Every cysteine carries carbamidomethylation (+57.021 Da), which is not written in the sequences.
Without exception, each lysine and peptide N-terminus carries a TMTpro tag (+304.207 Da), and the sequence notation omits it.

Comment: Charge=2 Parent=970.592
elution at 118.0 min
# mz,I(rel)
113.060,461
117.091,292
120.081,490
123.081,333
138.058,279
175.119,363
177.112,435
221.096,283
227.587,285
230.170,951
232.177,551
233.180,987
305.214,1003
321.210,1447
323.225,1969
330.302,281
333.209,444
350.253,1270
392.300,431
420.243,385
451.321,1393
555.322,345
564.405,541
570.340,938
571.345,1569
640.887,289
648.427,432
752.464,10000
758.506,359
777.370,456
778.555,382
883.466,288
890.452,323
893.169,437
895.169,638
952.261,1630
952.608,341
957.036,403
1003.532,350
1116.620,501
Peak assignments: 451.321 is y1 +K, 564.405 is y2 +L, 420.243 is b1 +D, 777.370 is b4 +NNE, 890.452 is b5 +L, 1003.532 is b6 +L, 1116.620 is b7 +L, 752.464 is y10-NH3++, 120.081 is F immonium, 305.214 is tag ion
Best hit: DNNELLLFILK, probability 99%
Formula: C78[13C]14H152N16[15N]4O24; Theoretical neutral mass: 1939.1639 Da; Explained intensity: 45%; Bond coverage: 7 of 10; Neutral mass: 1939.169 Da; Residues the ladder does not order: N2-E4, F8-I9

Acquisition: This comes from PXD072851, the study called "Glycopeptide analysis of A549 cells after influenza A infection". Host proteins cross-linked to influenza A haemagglutinin were knocked down by siRNA in A549 cells, and the effect on the host proteome and on haemagglutinin glycosylation after infection was measured. Full proteome and glycopeptide-enriched samples were TMT-labelled, pooled and pre-fractionated before LC-MS/MS; these runs are full-proteome fractions of one TMT set. The peptides result from digestion with trypsin. Peptides were fragmented with HCD.